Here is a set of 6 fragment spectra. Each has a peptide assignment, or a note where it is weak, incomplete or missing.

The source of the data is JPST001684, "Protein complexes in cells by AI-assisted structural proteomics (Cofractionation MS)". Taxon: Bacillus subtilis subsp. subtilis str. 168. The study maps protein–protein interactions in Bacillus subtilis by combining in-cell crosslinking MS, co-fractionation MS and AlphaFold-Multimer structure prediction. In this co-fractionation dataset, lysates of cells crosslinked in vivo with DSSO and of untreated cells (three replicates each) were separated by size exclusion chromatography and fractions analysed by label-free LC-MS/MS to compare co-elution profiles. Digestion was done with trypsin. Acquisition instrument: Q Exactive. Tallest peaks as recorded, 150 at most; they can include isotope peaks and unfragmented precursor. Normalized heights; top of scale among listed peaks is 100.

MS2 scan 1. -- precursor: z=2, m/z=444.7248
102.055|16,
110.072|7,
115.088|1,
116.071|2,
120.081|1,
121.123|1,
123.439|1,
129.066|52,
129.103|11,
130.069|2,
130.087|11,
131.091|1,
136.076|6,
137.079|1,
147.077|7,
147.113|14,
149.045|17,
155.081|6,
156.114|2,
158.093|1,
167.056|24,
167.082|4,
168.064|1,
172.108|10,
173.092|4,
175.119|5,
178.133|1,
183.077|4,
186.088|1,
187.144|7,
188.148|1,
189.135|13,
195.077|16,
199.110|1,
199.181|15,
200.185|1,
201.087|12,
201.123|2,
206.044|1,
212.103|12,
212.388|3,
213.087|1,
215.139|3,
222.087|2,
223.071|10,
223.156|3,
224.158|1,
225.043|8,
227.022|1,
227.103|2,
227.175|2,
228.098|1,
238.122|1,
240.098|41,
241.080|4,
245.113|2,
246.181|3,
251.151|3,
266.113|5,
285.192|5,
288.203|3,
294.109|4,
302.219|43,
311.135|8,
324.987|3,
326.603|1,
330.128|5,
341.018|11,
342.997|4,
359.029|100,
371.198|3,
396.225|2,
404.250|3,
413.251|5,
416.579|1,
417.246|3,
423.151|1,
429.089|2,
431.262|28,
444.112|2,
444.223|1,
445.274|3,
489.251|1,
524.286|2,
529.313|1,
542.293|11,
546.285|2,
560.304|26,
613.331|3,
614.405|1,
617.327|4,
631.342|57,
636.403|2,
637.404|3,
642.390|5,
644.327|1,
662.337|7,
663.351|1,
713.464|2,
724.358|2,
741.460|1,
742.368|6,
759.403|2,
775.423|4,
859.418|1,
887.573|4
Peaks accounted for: none
Peptide candidates: not identified

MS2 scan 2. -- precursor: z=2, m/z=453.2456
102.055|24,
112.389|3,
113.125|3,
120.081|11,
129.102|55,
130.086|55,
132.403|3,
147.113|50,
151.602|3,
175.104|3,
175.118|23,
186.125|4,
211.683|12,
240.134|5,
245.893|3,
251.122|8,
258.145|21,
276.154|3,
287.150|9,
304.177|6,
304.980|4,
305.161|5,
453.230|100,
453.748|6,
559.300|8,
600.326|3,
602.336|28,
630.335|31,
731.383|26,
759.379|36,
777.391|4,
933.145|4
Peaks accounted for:
y1 +K	147.113
y2 +E	276.154
b2 +FR	304.177
b5 +APS	559.300
b6 +A	630.335
b7 +E	759.379
y1-H2O	129.102
y1-NH3	130.086
y2-H2O	258.145
b2-NH3	287.150
a7	731.383
imm(E)	102.055
imm(F)	120.081
Peptide candidates:
1. FRAPSAEK - 0.70

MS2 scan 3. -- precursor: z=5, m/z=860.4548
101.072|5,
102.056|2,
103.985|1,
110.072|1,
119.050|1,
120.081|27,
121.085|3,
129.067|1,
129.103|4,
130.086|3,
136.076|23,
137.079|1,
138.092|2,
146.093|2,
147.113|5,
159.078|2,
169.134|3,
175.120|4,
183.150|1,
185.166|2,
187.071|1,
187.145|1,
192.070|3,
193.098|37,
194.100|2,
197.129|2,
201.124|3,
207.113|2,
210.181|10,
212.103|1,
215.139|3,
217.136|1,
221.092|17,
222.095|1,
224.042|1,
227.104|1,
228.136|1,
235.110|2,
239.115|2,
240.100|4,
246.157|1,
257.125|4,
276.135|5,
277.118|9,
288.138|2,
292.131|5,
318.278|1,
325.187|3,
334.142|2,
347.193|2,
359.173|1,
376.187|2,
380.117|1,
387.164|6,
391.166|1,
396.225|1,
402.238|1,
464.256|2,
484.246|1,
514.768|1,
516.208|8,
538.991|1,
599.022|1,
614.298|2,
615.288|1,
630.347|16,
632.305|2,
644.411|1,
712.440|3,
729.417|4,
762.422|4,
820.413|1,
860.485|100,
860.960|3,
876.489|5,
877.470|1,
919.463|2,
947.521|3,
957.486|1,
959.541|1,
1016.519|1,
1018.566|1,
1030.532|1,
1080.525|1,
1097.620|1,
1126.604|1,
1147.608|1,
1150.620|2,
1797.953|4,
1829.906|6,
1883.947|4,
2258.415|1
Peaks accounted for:
y1 +K	147.113
y35 2+	1883.947
b2 +TL	215.139
b34 2+	1829.906
y1-H2O	129.103
y1-NH3	130.086
y2-NH3	201.124
b2-H2O	197.129
a2	187.145
imm(Q)	101.072
imm(E)	102.056
imm(H)	110.072
imm(F)	120.081
imm(F) M+1	121.085
Peptide candidates:
1. TLVAFLTDLALIADIDQLDQKEEESGGKDAITLMTLHAAK - 0.50
2. TLVAFLTDLALIADIDQLDQQEEESGGKDAITLMTLHAAK - 0.10

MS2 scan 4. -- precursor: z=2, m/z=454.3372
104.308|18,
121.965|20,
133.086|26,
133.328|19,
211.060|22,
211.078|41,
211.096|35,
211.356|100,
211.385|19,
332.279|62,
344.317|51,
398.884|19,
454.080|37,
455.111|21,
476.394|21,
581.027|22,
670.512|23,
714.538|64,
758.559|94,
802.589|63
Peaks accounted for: none
Peptide candidates: no reliable match

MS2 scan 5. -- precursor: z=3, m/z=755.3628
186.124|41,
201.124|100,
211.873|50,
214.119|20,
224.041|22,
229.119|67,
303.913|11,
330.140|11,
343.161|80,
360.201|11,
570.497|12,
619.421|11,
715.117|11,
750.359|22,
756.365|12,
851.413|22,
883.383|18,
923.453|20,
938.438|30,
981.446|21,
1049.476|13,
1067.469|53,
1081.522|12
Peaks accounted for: none
Peptide candidates: no peptide assigned

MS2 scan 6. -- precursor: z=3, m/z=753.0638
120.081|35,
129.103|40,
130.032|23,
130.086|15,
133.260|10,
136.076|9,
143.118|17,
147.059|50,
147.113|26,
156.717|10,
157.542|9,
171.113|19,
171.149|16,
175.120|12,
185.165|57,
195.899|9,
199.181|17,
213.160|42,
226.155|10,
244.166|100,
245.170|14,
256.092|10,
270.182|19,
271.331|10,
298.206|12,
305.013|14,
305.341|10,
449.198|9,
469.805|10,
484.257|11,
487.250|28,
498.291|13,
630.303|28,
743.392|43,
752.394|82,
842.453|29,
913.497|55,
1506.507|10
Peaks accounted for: none
Peptide candidates: unassigned